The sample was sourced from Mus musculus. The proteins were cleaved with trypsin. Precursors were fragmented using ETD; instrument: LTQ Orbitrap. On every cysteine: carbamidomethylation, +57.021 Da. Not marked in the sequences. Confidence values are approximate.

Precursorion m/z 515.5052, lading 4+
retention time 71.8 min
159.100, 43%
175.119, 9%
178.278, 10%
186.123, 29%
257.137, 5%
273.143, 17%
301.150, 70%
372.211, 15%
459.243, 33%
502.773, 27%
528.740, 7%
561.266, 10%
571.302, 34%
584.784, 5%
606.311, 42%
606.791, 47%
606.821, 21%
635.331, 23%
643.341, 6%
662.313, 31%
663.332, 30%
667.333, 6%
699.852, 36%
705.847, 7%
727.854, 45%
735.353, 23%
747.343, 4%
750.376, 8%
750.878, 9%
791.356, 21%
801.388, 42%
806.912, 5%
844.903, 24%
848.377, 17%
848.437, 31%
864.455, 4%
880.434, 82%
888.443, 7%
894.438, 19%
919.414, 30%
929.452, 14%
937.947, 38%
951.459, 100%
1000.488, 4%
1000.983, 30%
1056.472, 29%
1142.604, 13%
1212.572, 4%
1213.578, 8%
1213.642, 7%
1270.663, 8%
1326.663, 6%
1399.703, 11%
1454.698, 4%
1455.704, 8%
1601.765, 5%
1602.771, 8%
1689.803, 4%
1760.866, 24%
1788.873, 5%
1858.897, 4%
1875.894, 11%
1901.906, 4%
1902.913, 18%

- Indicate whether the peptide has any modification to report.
  No.

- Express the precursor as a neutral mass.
  Subtract 1.00728 from the m/z and multiply the result by 4: 2057.992 Da.

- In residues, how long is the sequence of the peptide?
  Residues: 18.

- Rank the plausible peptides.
  #1 APDYPTEGAHRLEFSVNR, 99%

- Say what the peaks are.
  c17(2+) = 951.46, z15(2+) = 880.43, c3 = 301.15, c11(2+) = 606.79, c13(2+) = 727.85, z1 = 159.10, c14(2+) = 801.39, z5 = 606.31, z16(2+) = 937.95, z12(2+) = 699.85, z9(2+) = 571.30, z4 = 459.24, c6 = 662.31, z7 = 848.44, c12(2+) = 663.33, c9 = 919.41, c2 = 186.12, c10 = 1056.47, z8(2+) = 502.77, z15+1 = 1760.87, c15(2+) = 844.90, z11(2+) = 635.33, z6 = 735.35, z10(2+) = 606.82, c7 = 791.36, c16(2+) = 894.44, c8 = 848.38, z2 = 273.14, z3 = 372.21, z9+1 = 1142.60, z12+1 = 1399.70, z16+1 = 1875.89, c5 = 561.27, z13(2+) 13C = 750.88, y1 = 175.12, z13(2+) = 750.38, z11+1 = 1270.66, c14 13C = 1602.77, c10(2+) = 528.74, z10+1 = 1213.64, c14 = 1601.77, c13 = 1454.70, c17 = 1901.91, c11 = 1212.57, y7 = 864.46

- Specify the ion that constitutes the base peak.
  The m/z 951.459 peak is c17(2+), meaning the first 17 residues (APDYPTEGAHRLEFSVN), charge 2+.